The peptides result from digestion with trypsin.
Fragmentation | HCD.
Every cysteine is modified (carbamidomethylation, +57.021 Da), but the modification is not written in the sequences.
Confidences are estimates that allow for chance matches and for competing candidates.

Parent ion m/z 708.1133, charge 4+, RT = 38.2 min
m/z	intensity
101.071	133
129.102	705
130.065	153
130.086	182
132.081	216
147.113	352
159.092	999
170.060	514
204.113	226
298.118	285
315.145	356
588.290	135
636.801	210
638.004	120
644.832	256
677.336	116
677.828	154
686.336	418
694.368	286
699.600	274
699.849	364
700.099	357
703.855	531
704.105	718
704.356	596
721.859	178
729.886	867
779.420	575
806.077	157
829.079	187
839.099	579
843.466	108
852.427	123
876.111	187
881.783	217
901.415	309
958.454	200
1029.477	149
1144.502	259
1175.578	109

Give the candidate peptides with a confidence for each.
WQVSREDQDKVAVLSQNRTENAQK
How sure: 99%
Not ruled out: none

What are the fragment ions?
147.11 is y1; 1175.58 is y10; 588.29 is y10++; 644.83 is y11++; 694.37 is y12++; 729.89 is y13++; 779.42 is y14++; 843.47 is y15++; 806.08 is y21+++; 839.10 is y22+++; 881.78 is y23+++; 315.15 is b2; 901.42 is b7; 1029.48 is b8; 1144.50 is b9; 636.80 is b10++; 686.34 is b11++; 721.86 is b12++; 852.43 is b22+++; 129.10 is y1-H2O; 130.09 is y1-NH3; 298.12 is b2-NH3; 677.34 is b11-H2O++; 677.83 is b11-NH3++; 703.86 is parent-NH3++++; 101.07 is immonium Q; 159.09 is immonium W; 704.11 is parent-NH3++++ M+1; 704.36 is parent-NH3++++ M+2

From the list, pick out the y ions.
y1, y10, y11, y12, y13, y14, y15, y21, y22 and y23.